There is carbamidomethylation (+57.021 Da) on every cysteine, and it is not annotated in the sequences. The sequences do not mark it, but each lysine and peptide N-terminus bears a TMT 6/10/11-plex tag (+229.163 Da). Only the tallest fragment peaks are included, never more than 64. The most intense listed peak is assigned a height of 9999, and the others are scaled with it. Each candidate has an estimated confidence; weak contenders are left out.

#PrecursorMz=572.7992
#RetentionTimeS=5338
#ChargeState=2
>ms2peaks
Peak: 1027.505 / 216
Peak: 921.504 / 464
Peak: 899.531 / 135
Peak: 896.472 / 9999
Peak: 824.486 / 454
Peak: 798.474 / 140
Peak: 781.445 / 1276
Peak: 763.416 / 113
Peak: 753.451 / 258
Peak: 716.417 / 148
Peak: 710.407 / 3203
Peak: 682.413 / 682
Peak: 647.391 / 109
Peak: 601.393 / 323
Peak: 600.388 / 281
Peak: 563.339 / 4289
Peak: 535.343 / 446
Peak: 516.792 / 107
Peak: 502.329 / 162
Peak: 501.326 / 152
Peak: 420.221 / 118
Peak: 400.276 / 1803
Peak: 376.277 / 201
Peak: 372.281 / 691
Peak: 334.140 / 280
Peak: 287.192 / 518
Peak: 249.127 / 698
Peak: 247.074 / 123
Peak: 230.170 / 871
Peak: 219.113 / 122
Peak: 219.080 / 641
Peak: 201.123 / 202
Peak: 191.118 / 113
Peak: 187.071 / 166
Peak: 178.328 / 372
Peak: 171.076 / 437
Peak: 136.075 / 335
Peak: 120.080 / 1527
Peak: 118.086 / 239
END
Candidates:
* GIYFADMV | 99%
Mods: only the fixed ones | Elemental formula: C51[13C]4H82N9[15N]O14S | Monoisotopic mass: 1143.5837 Da | Backbone bonds with an ion: 7 of 7 | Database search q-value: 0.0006 | Source protein: Poly [ADP-ribose] polymerase 1 (PARP1, P09874) | Position in protein: 894-901 | Precursor neutral mass: 1143.584 Da | Peptide ends: one end was not made by the enzyme | Residues whose order the peaks leave open: none
Fragment ions: 118.086 y1, 120.080 F immonium, 136.075 Y immonium, 187.071 int(AD), 191.118 int(FA-28), 219.080 int(DM-28), 219.113 int(FA), 230.170 tag ion, 247.074 int(DM), 249.127 y2, 287.192 b1, 334.140 int(FAD), 372.281 a2, 400.276 b2, 535.343 a3, 563.339 b3, 682.413 a4, 710.407 b4, 753.451 a5, 781.445 b5, 896.472 b6, 1027.505 b7

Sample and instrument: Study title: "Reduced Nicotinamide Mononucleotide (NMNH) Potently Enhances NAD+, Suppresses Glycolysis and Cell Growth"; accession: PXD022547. Sample species: Homo sapiens. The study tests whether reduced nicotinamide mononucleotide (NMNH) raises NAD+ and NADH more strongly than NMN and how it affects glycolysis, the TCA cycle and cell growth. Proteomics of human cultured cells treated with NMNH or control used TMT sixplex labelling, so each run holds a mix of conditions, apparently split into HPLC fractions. Experimental condition: material: cultured cells. Protein digestion was performed with trypsin. The spectra come from Orbitrap Fusion Lumos, and fragmentation was by HCD.